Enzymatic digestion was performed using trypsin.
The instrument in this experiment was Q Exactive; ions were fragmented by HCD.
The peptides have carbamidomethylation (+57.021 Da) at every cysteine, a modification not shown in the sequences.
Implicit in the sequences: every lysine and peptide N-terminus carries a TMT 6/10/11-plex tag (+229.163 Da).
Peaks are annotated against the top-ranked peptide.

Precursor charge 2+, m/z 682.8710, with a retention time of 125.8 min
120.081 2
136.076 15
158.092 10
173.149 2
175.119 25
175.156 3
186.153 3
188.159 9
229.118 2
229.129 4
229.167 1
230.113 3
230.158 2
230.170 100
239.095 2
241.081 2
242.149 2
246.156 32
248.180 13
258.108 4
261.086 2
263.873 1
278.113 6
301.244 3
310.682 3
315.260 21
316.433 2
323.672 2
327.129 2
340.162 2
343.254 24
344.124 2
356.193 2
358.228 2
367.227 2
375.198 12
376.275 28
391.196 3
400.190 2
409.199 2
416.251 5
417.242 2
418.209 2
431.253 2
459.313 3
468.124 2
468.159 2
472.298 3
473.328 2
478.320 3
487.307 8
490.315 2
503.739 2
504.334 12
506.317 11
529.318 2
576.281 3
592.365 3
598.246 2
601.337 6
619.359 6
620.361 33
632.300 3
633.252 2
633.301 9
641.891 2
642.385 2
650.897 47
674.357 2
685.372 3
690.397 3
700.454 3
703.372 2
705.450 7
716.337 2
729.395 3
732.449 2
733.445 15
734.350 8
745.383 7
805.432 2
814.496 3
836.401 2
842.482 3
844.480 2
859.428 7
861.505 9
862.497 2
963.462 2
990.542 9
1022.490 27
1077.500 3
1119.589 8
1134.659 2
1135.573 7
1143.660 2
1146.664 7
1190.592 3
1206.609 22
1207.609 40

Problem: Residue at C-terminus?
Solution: Residue: arginine (R).

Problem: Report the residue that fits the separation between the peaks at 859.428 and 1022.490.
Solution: The gap comes to 163.062. The residue that fits is tyrosine (Y), residue mass 163.063.

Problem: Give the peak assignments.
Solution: [(230.170, "tag ion"), (620.361, "b3"), (246.156, "y2"), (1022.490, "y8"), (175.119, "y1"), (343.254, "b1"), (315.260, "a1"), (733.445, "b4"), (136.076, "imm. Y"), (375.198, "y3"), (506.317, "b2"), (158.092, "y1-NH3"), (990.542, "b6"), (861.505, "b5"), (1119.589, "b7"), (705.450, "a4"), (745.383, "y6"), (859.428, "y7"), (229.129, "y2-NH3"), (632.300, "y5"), (391.196, "int YNL"), (592.365, "a3"), (478.320, "a2"), (356.193, "int NLQ"), (674.357, "p-NH3^2"), (844.480, "b5-NH3")]

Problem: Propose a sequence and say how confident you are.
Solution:
* IYNLQEEAR | 99%

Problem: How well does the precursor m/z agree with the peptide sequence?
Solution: Error -1.8 ppm vs. calculated m/z 682.8722.

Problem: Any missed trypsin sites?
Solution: There are none.